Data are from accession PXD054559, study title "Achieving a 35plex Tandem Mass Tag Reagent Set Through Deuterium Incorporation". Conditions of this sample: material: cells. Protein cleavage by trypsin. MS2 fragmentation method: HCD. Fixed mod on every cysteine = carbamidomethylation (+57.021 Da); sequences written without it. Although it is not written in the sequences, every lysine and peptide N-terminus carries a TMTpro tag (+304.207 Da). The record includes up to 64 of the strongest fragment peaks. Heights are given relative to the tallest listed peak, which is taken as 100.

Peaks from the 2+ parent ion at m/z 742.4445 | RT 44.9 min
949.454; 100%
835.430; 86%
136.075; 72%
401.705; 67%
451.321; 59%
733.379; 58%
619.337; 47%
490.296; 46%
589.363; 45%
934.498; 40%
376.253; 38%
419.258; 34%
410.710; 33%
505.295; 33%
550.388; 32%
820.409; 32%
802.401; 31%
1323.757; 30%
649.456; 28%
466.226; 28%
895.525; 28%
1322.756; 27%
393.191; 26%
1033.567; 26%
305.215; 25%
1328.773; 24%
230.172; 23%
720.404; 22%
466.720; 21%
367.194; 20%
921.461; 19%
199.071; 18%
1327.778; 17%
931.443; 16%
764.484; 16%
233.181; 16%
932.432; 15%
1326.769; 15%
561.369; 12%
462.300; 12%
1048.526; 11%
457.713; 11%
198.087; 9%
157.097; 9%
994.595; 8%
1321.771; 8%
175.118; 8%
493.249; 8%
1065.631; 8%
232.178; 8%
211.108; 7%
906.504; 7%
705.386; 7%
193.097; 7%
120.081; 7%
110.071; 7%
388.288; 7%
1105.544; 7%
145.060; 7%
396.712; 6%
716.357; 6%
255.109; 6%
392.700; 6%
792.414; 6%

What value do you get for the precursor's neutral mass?
First m/z − 1.00728, then × 2: 1482.874 Da.

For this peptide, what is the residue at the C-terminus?
Lysine, K.

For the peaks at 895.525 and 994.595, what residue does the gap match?
Gap: 99.070 | Match: valine (V) | Residue mass: 99.068

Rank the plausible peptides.
NAVMDVVK (prob. 99%)

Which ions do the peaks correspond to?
{"305.215": "intact tag", "419.258": "b1", "451.321": "y1", "462.300": "a2", "490.296": "b2", "550.388": "y2", "561.369": "a3", "589.363": "b3", "649.456": "y3", "720.404": "b4", "764.484": "y4", "835.430": "b5", "895.525": "y5", "906.504": "a6", "934.498": "b6", "994.595": "y6", "1033.567": "b7", "1065.631": "y7"}

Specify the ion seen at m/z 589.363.
Peak at m/z 589.363, assigned b3: the first 3 residues (NAV), charge 1+.